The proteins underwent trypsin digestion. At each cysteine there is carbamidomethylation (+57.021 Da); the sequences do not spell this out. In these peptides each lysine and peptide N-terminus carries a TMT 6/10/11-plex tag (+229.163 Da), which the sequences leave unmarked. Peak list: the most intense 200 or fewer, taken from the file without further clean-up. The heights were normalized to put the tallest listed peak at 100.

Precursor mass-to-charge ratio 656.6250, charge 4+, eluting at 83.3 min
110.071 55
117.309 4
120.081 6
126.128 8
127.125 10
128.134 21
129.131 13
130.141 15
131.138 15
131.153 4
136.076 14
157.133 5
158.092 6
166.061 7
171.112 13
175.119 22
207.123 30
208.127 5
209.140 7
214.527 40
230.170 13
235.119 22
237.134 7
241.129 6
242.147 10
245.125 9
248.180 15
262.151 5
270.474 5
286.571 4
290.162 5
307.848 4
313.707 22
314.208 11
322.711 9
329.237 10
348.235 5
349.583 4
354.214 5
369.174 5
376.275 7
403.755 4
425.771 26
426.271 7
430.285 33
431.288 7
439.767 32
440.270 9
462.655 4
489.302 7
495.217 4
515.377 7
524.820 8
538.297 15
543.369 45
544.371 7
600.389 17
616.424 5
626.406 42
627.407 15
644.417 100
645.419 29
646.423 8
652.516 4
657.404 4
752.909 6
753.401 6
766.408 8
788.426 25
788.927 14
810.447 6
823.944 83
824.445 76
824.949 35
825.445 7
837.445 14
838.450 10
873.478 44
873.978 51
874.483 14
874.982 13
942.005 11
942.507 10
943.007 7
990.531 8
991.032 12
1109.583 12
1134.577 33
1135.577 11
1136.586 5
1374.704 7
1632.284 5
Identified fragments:
175.119 y1+ +R
262.151 y2+ +S
538.297 y4+ +YI
766.408 y6+ +VE
837.445 y7+ +A
1134.577 y10+ +PAE
752.909 y13++ +ITR
788.426 y14++ +A
823.944 y15++ +A
873.478 y16++ +V
942.005 y17++ +H
990.531 y18++ +P
329.237 b1+ +V
430.285 b2+ +T
543.369 b3+ +I
644.417 b4+ +T
439.767 b6++ +PH
489.302 b7++ +V
524.820 b8++ +A
158.092 y1-NH3+
245.125 y2-NH3+
1374.704 y12-NH3+
626.406 b4-H2O+
515.377 a3+
616.424 a4+
171.112 VA internal
207.123 PH-CO internal
209.140 HV-CO internal
235.119 PH internal
237.134 HV internal
242.147 VAA internal
369.174 PAEA internal
110.071 imm(H)
136.076 imm(Y)
230.170 whole tag
126.128 reporter ion
127.125 reporter ion
128.134 reporter ion
129.131 reporter ion
130.141 reporter ion
131.138 reporter ion
208.127 PH-CO internal iso1
431.288 b2+ iso1
440.270 b6++ iso1
544.371 b3+ iso1
627.407 b4-H2O+ iso1
645.419 b4+ iso1
646.423 b4+ iso2
788.927 y14++ iso1
824.445 y15++ iso1
824.949 y15++ iso2
825.445 y15++ iso3
838.450 y7+ iso1
873.978 y16++ iso1
874.483 y16++ iso2
874.982 y16++ iso3
942.507 y17++ iso1
943.007 y17++ iso2
991.032 y18++ iso1
1135.577 y10+ iso1
1136.586 y10+ iso2
Sequences that fit:
- VTITPHVAAITRPAEAVEYISR (0.99)
Molecular formula: C115[13C]4H196N31[15N]O34; Explained intensity: 82%; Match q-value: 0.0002; Stretches of unproven order: I10-R12, P13-E15, V17-E18, Y19-I20